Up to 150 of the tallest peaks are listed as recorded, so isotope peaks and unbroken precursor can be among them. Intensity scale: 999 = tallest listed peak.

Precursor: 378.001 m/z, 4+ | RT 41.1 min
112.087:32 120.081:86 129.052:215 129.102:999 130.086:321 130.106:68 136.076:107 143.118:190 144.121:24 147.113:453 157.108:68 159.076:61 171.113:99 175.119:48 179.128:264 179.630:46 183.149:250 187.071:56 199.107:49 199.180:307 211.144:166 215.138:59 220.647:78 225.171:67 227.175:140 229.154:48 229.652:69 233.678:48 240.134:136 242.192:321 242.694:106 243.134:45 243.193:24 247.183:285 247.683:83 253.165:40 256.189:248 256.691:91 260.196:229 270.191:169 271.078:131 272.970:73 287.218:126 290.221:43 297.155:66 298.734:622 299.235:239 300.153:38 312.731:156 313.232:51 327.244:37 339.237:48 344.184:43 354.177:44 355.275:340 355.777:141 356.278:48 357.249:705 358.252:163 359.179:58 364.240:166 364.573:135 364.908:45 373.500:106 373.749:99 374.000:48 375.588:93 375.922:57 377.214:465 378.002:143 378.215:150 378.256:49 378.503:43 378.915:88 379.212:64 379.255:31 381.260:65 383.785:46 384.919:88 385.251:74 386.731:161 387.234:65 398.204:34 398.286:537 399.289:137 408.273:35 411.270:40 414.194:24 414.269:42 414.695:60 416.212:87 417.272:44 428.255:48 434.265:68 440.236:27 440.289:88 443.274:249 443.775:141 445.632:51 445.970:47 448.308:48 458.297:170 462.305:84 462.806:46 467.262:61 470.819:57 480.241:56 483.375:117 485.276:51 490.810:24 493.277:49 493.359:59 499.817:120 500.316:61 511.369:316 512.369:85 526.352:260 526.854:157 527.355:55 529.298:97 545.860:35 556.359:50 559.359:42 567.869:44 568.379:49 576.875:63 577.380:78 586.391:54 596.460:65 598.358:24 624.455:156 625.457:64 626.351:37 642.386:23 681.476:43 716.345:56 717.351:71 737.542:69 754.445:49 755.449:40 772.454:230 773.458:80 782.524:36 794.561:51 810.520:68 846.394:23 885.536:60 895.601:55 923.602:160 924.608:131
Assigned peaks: 147.113: y1, 260.196: y2, 357.249: y3, 179.128: y3++, 458.297: y4, 229.652: y4++, 586.391: y5, 772.454: y7, 386.731: y7++, 885.536: y8, 443.274: y8++, 499.817: y9++, 556.359: y10++, 270.191: b2, 398.286: b3, 511.369: b4, 256.189: b4++, 624.455: b5, 312.731: b5++, 737.542: b6, 794.561: b7, 923.602: b8, 462.305: b8++, 526.352: b9++, 576.875: b10++, 384.919: b10+++, 417.272: b11+++, 129.102: y1-H2O, 130.086: y1-NH3, 339.237: y3-H2O, 440.289: y4-H2O, 220.647: y4-H2O++, 568.379: y5-H2O, 754.445: y7-H2O, 434.265: y8-H2O++, 490.810: y9-H2O++, 253.165: b2-NH3, 381.260: b3-NH3, 493.359: b4-H2O, 247.183: b4-H2O++, 567.869: b10-H2O++, 483.375: a4, 596.460: a5, 895.601: a8, 373.500: parent-H2O++++, 373.749: parent-NH3++++, 378.002: parent++++, 143.118: int(LG-CO), 159.076: int(GE-CO), 171.113: int(LG), 183.149: int(PL-CO), 187.071: int(GE), 199.107: int(TP), 199.180: int(LL-CO), 211.144: int(PL), 227.175: int(LL), 300.153: int(LGE), 416.212: int(GEKT), 112.087: imm(R-NH3), 130.106: y1-H2O isotope, 144.121: int(LG-CO) isotope, 179.630: y3++ isotope, 247.683: b4-H2O++ isotope, 256.691: b4++ isotope, 313.232: b5++ isotope, 358.252: y3 isotope, 374.000: parent-NH3++++ isotope, 378.256: parent++++ isotope, 378.503: parent++++ 2nd isotope, 385.251: b10+++ isotope, 387.234: y7++ isotope, 399.289: b3 isotope, 443.775: y8++ isotope, 462.806: b8++ isotope, 500.316: y9++ isotope, 512.369: b4 isotope, 526.854: b9++ isotope, 527.355: b9++ 2nd isotope, 577.380: b10++ isotope, 625.457: b5 isotope, 755.449: y7-H2O isotope, 773.458: y7 isotope, 924.608: b8 isotope
Best match: RLKLLLGEKTPLK
Assignment confidence: 99%
Elemental formula: C70H129N19O17
Source protein: Zinc finger matrin-type protein 4 (ZMAT4, Q9H898)
Residues the ladder does not order: R1-L2

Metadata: The sample was sourced from Homo sapiens. The protein sample was treated with trypsin for digestion. Peptide fragmentation: HCD.